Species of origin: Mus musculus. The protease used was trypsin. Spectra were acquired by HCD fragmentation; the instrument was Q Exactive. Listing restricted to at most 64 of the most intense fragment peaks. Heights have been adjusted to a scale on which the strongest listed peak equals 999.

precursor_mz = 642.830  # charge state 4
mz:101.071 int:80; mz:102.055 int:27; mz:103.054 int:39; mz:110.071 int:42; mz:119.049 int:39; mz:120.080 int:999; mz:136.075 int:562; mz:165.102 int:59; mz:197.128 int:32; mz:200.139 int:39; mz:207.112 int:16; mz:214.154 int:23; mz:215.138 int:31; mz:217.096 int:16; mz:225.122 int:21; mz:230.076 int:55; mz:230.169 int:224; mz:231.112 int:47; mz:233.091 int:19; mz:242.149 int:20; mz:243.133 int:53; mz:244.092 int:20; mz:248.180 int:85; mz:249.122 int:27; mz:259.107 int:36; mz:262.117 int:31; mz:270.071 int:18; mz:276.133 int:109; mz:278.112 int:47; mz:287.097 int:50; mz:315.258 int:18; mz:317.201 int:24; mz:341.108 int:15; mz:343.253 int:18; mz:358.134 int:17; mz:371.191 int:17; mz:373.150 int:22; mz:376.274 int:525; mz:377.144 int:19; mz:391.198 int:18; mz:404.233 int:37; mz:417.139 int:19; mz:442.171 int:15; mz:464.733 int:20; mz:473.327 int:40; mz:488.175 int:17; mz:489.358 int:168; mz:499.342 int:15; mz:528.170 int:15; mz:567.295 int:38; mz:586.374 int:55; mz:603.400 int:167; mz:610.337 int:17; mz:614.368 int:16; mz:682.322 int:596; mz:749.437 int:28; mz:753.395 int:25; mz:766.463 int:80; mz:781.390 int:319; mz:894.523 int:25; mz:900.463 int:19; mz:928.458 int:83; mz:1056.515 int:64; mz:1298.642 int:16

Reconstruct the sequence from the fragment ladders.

Precursor at m/z 642.830 and 4+, hence neutral mass 2567.291 Da.

Reading from the C-terminal end, the y series starts at water plus a proton (19.018):
y1 376.274: +357.256 = K(+229.16)
y2 489.358: +113.084 = L/I
y3 603.400: +114.042 = N
y4 766.463: +163.063 = Y
y? 894.523: +128.060 = maybe Q, or A + G; order not shown
Interval from the last y ion to the full peptide (MH+): 1673.78 = an unresolved gap

b ladder as read from the N-terminus, with a proton (1.007) as the base:
b1 317.201: +316.194 = S with the terminal +229.16
b2 404.233: +87.032 = S
b3 567.295: +163.062 = Y
b4 682.322: +115.027 = D
b5 781.390: +99.068 = V
b6 928.458: +147.068 = F
b7 1056.515: +128.057 = Q
b9 1298.642: +242.127 = maybe E + L/I; order not shown

The complement of y 894.523 lies 376.14 from b 1298.642: an unresolved gap

These steps get as far as [TMT6plex]-SSYDVFQ[242.127][376.14][128.060]YNLK[TMT6plex], leaving the gaps open. Read L as L or I.

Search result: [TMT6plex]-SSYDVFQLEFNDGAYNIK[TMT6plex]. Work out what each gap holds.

Gap 242.127 -> LE (242.127)
Gap 376.14 -> FND (376.138)
Gap 128.060 -> GA (128.059)
Whole peptide: calculated 2567.295 Da, measured 2567.291.

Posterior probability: 99%
Annotated peaks:
101.071,imm(Q)
102.055,imm(E)
120.080,imm(F)
136.075,imm(Y)
214.154,int QL-CO
215.138,int LE-CO
225.122,int LE-H2O
230.076,int ND
230.169,whole tag
242.149,int QL
243.133,int LE
244.092,int DGA
262.117,int FN
276.133,int FQ
278.112,int YN
287.097,int NDG
317.201,b1
358.134,int NDGA
371.191,int QLE
376.274,y1
377.144,int FND
391.198,int YNI
404.233,b2
489.358,y2
567.295,b3
586.374,y3-NH3
603.400,y3
682.322,b4
749.437,y4-NH3
753.395,a5
766.463,y4
781.390,b5
894.523,y6
900.463,a6
928.458,b6
1056.515,b7
1298.642,b9